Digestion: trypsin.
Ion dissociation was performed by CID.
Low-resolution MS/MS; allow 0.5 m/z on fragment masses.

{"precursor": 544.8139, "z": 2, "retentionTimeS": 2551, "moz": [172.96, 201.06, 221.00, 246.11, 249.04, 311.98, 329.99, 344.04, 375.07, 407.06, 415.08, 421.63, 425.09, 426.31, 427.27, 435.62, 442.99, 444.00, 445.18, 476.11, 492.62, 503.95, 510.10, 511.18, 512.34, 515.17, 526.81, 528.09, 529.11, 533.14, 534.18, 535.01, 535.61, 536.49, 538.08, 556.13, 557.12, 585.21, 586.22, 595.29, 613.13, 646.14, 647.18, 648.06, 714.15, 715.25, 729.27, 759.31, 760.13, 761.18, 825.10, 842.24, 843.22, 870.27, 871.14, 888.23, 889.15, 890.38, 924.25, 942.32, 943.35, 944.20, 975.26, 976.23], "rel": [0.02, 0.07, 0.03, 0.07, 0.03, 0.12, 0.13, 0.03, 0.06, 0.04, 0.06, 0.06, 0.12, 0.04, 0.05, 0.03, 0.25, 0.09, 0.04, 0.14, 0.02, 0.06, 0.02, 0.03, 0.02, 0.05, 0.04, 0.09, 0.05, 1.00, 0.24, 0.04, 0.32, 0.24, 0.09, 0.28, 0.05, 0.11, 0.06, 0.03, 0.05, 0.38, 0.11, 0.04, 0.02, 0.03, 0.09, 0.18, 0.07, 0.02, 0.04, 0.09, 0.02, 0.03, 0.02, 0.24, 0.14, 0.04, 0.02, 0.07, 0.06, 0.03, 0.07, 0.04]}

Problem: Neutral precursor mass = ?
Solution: Subtract 1.00728 from the m/z and multiply the result by 2: 1087.613 Da.

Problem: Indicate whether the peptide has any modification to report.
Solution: No, there is none to report.

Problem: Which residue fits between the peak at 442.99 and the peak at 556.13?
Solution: The gap is 113.14, which matches leucine or isoleucine (L/I), residue mass 113.08.

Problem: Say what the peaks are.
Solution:
246.11	y2 +VK
375.07	y3 +E
476.11	y4 +T
533.14	y5 +G
646.14	y6 +L
759.31	y7 +L
888.23	y8 +E
201.06	b2 +LS
329.99	b3 +E
442.99	b4 +L
556.13	b5 +L
613.13	b6 +G
714.15	b7 +T
942.32	b9 +EV
515.17	y5-H2O
870.27	y8-H2O
311.98	b3-H2O
425.09	b4-H2O
538.08	b5-H2O
924.25	b9-H2O
172.96	a2
415.08	a4
585.21	a6
535.61	p-H2O^2
444.00	b4 iso1
534.18	y5 iso1
557.12	b5 iso1
647.18	y6 iso1
760.13	y7 iso1
889.15	y8 iso1

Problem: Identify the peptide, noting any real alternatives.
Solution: {"LSELLGTEVK": "99%"}